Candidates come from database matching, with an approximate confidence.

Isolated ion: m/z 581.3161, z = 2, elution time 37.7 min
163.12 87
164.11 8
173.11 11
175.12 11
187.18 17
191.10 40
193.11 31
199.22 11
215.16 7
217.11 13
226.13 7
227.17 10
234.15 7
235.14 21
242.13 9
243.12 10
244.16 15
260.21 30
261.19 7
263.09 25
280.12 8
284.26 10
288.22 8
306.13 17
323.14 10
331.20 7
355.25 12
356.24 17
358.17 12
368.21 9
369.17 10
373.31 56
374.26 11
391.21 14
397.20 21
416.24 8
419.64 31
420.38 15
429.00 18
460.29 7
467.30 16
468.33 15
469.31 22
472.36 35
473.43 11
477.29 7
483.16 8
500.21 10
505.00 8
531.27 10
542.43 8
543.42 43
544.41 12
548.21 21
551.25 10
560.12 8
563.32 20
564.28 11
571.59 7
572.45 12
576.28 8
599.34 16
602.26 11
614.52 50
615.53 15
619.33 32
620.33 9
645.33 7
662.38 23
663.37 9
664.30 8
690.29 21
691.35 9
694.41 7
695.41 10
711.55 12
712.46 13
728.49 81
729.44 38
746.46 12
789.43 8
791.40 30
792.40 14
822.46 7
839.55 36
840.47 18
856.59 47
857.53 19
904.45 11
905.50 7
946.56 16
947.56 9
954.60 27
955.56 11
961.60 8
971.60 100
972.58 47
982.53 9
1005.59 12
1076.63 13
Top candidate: (+43.01)-FDQNAAVLIK
Match confidence: 80%
Peak identities: 260.21 = y2, 373.31 = y3, 472.36 = y4, 543.42 = y5, 614.52 = y6, 728.49 = y7, 856.59 = y8, 429.00 = y8^2, 971.60 = y9, 191.10 = b1, 306.13 = b2, 548.21 = b4, 619.33 = b5, 690.29 = b6, 789.43 = b7, 355.25 = y3-H2O, 356.24 = y3-NH3, 839.55 = y8-NH3, 477.29 = y9-H2O^2, 288.22 = b2-H2O, 416.24 = b3-H2O, 531.27 = b4-NH3, 602.26 = b5-NH3, 163.12 = a1, 572.45 = p-H2O^2, 374.26 = y3 M+1, 473.43 = y4 M+1, 544.41 = y5 M+1, 615.53 = y6 M+1, 620.33 = b5 M+1, 691.35 = b6 M+1, 729.44 = y7 M+1, 840.47 = y8-NH3 M+1, 857.53 = y8 M+1, 972.58 = y9 M+1

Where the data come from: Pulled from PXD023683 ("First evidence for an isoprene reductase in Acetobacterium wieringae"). Experimental condition: organism: enrichment culture (Acetobacterium wieringae and Comamonas sp.); material: cells; medium: H2/bicarbonate minimal medium; treatment: no isoprene; time: 10 days. Peptides were generated by digestion with trypsin. Fragmentation was carried out by HCD, with Orbitrap Fusion Lumos as the instrument. The fragment scans are low resolution (about ±0.5 m/z).